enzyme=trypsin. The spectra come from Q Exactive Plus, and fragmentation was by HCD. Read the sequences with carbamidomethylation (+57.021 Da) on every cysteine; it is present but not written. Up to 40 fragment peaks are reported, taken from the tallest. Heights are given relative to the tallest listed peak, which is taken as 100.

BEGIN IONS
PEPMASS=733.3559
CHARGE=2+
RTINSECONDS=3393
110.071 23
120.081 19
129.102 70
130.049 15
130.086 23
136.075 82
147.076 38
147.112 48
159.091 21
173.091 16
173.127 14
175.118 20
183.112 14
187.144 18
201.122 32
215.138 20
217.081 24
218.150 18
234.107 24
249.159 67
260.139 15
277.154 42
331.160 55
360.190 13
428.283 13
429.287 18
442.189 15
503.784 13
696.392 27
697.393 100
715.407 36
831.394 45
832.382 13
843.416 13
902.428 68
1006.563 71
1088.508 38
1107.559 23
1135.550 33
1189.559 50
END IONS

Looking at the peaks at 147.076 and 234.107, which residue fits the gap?
Between the peaks lies a gap of 87.031, matching serine (S), for which the residue mass is 87.032.

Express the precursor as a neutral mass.
Result 1464.697 Da; calc: (m/z − 1.00728) × 2.

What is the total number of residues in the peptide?
Number of residues: 12.

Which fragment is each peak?
y1 147.076, y2 234.107, y3 331.160, y7 831.394, y8 902.428, y9 1088.508, y10 1189.559, b2 277.154, b9 1135.550, y1-NH3 130.049, y2-NH3 217.081, y4-H2O 442.189, b3-H2O 360.190, a2 249.159, a9 1107.559, int(LT-CO) 187.144, int(LT) 215.138, Imm-Y 136.075, Imm-W 159.091

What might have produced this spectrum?
#1 YLTWASRQEPSQ [very strong]